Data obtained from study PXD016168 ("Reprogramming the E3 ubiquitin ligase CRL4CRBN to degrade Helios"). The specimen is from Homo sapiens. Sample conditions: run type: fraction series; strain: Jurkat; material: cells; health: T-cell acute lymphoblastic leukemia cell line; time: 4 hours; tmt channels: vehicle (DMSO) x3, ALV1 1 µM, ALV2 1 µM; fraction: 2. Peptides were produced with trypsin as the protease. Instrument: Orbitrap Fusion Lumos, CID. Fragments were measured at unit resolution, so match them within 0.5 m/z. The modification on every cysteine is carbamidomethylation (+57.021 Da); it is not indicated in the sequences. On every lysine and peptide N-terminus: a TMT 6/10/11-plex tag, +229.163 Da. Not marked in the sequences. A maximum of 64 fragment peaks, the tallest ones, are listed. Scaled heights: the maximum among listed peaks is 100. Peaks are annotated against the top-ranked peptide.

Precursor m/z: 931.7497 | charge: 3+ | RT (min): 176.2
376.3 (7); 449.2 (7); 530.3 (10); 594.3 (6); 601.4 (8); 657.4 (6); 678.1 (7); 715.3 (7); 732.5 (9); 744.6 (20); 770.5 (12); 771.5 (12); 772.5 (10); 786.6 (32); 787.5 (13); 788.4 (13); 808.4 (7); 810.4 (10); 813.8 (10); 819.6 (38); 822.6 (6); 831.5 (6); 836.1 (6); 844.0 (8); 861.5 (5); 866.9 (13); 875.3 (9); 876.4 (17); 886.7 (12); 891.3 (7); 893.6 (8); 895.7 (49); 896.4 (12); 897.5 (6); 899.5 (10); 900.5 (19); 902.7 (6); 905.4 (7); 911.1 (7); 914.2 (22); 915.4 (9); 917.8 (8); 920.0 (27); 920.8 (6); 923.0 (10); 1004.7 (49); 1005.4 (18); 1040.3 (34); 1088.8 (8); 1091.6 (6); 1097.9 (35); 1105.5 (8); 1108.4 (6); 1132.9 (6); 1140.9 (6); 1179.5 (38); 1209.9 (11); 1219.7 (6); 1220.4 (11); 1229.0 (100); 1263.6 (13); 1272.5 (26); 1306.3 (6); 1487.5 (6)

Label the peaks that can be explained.
- y6, 715.3
- y7, 786.6
- b6(2+), 449.2
- b11, 1487.5
- b11(2+), 744.6
- b13(2+), 831.5
- b14(2+), 895.7
- b16(2+), 1004.7
- b17(2+), 1040.3
- b18(2+), 1097.9
- b19(2+), 1179.5
- b20(2+), 1229.0
- b21(2+), 1272.5
- y7 isotope, 787.5

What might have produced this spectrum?
ATCHVVSDSWDSSQAFADYVSTM (firm, 99%)

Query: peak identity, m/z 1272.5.
The ion b21(2+) gives the peak at m/z 1272.5; it corresponds to the first 21 residues (ATCHVVSDSWDSSQAFADYVS), charge 2+.